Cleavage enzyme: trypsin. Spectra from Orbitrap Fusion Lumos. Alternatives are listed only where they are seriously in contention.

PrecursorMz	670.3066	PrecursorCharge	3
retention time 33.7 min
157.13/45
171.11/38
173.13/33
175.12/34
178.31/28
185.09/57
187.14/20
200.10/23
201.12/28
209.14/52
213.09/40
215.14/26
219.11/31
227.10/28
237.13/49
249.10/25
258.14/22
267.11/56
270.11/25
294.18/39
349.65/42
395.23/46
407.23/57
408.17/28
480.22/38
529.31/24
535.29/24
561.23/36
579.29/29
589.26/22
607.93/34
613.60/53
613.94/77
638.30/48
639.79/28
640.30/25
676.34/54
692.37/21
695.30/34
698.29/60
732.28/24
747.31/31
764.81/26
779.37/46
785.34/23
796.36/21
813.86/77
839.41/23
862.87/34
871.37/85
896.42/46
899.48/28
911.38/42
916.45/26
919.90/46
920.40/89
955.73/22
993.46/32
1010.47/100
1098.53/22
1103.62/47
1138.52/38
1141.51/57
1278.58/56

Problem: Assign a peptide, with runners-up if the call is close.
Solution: GIPDGYQHMNGYGSHTFK (confidence 99%)

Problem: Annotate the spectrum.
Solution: y_2+ +FK = 294.18, y_3+ +T = 395.23, y_6+ +GSH = 676.34, y_7+ +Y = 839.41, y_8+ +G = 896.42, y_9+ +N = 1010.47, y_10+ +M = 1141.51, y_11+ +H = 1278.58, y_11++ = 639.79, y_13++ +YQ = 785.34, y_14++ +G = 813.86, y_15++ +D = 871.37, y_16++ +P = 919.90, y_16+++ = 613.60, b_2+ +GI = 171.11, y_12-NH3++ = 695.30, y_15-NH3++ = 862.87, y_16-NH3++ = 911.38, internal-PDGYQH = 698.29, y_16+++ isotope = 613.94, y_16++ isotope = 920.40